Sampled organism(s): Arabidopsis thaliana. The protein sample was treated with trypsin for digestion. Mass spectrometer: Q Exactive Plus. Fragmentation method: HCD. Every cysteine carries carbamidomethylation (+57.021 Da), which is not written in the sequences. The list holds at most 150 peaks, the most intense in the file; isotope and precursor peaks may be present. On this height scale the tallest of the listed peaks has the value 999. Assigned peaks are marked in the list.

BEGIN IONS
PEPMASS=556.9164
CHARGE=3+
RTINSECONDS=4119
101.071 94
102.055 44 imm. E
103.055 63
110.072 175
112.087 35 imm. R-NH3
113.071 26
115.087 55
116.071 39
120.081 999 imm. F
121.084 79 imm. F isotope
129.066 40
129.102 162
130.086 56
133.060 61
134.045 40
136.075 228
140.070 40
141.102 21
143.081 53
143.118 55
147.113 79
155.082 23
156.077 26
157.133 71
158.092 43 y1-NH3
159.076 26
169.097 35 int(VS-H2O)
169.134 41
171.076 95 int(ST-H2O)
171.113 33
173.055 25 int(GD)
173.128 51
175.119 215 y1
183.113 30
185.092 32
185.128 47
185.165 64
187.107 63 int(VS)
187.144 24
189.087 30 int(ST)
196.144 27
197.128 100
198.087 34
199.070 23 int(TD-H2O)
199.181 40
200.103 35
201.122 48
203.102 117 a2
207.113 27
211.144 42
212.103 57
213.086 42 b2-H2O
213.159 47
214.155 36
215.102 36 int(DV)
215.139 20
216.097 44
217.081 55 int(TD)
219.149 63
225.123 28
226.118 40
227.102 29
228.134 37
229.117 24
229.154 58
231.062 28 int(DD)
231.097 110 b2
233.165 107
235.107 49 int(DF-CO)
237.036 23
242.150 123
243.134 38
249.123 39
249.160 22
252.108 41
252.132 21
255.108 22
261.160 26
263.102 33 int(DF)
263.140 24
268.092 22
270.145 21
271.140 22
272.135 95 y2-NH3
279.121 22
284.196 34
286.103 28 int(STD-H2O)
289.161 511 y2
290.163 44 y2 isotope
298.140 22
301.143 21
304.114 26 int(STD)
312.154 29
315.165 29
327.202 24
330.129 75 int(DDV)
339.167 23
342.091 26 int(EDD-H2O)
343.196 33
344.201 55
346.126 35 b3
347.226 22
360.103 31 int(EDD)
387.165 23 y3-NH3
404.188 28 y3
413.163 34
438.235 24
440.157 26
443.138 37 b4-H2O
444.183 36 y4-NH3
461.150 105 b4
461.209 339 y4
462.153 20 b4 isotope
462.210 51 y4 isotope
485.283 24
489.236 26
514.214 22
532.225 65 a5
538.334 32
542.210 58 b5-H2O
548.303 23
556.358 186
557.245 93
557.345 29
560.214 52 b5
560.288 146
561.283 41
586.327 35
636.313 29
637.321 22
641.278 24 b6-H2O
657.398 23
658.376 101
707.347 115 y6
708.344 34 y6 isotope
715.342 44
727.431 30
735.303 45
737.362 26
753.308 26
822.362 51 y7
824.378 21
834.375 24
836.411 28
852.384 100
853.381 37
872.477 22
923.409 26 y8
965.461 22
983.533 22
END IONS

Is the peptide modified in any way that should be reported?
The answer is no.

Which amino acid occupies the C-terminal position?
Residue: arginine (R).

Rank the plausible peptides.
TEDDVVSTDFVGDNR
Match probability: 99%

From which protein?
Glyceraldehyde-3-phosphate dehydrogenase GAPC2, cytosolic (GAPC2, Q9FX54), residues 281 to 295; number of other genes with the same peptide: 7.

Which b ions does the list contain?
b2, b3, b4 and b5.